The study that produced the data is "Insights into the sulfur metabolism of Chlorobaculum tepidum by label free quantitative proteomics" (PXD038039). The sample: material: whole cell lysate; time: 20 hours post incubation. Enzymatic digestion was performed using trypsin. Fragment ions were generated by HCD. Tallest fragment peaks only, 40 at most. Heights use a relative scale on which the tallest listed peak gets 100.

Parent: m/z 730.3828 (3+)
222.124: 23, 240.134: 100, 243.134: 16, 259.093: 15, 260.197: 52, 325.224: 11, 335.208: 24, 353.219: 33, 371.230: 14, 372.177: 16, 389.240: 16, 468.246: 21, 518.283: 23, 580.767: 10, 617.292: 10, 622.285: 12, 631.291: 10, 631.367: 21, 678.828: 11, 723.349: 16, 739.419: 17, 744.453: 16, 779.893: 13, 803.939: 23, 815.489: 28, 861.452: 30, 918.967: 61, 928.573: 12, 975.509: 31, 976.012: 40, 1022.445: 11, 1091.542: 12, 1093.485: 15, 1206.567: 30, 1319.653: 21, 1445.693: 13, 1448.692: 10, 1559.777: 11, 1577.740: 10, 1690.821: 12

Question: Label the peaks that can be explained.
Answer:
m/z 260.197: y2 +LK
m/z 389.240: y3 +E
m/z 518.283: y4 +E
m/z 631.367: y5 +I
m/z 744.453: y6 +L
m/z 815.489: y7 +A
m/z 928.573: y8 +L
m/z 739.419: y12++
m/z 803.939: y13++ +E
m/z 861.452: y14++ +D
m/z 918.967: y15++ +D
m/z 975.509: y16++ +I
m/z 240.134: b2 +(pyro)-QK
m/z 353.219: b3 +I
m/z 468.246: b4 +D
m/z 580.767: b9++
m/z 631.291: b10++ +T
m/z 1445.693: b12 +LA
m/z 723.349: b12++
m/z 779.893: b13++ +L
m/z 371.230: y3-H2O
m/z 222.124: b2-H2O
m/z 335.208: b3-H2O
m/z 622.285: b10-H2O++
m/z 678.828: b11-H2O++
m/z 325.224: a3
m/z 243.134: internal IE
m/z 259.093: internal EE
m/z 372.177: internal IEE
m/z 976.012: y16++ M+1

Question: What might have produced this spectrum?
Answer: (pyro)-QKIDDEYRETLALIEELK - very strong

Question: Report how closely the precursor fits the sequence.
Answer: The theoretical m/z is 730.3827, which gives an error of +0.1 ppm.

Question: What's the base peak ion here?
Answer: mz=240.134; ion=b2; description=the first 2 residues (QK), charge 1+

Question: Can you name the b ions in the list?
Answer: b2, b3, b4, b9, b10, b12 and b13.